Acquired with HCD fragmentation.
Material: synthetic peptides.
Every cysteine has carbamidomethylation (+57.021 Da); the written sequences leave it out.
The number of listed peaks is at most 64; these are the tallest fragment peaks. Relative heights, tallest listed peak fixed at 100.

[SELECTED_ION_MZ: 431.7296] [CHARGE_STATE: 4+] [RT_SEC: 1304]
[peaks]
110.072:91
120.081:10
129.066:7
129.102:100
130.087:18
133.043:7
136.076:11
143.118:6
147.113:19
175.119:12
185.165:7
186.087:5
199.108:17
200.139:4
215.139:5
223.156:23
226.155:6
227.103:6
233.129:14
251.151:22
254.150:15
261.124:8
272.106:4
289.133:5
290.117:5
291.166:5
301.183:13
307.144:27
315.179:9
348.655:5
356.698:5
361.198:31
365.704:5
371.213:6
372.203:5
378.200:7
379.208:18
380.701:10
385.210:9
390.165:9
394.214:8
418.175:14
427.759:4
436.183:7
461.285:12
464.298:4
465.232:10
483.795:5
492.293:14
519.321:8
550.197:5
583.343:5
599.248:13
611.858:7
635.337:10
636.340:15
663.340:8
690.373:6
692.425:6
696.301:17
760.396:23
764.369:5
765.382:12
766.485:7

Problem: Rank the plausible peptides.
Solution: HIQIHTGIKPYECK [0.99]

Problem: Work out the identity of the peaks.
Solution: y1 at 147.113, y2 at 307.144, y3 at 436.183, y4 at 599.248, y5 at 696.301, y5^2 at 348.655, b2 at 251.151, b3 at 379.208, b4 at 492.293, b5^2 at 315.179, b6^2 at 365.704, b7^2 at 394.214, y1-H2O at 129.102, y1-NH3 at 130.087, y2-H2O at 289.133, y2-NH3 at 290.117, y3-H2O at 418.175, b3-H2O at 361.198, b6-H2O^2 at 356.698, b7-H2O^2 at 385.210, a2 at 223.156, a4 at 464.298, int. KP at 226.155, int. PY-CO at 233.129, int. PY at 261.124, int. PYE at 390.165, int. PYEC at 550.197, imm. H at 110.072, imm. C(cam) at 133.043, imm. Y at 136.076

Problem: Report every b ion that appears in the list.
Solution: b2, b3, b4, b5, b6 and b7.

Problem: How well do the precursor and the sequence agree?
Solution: Calc. m/z 431.7292, error +1.0 ppm.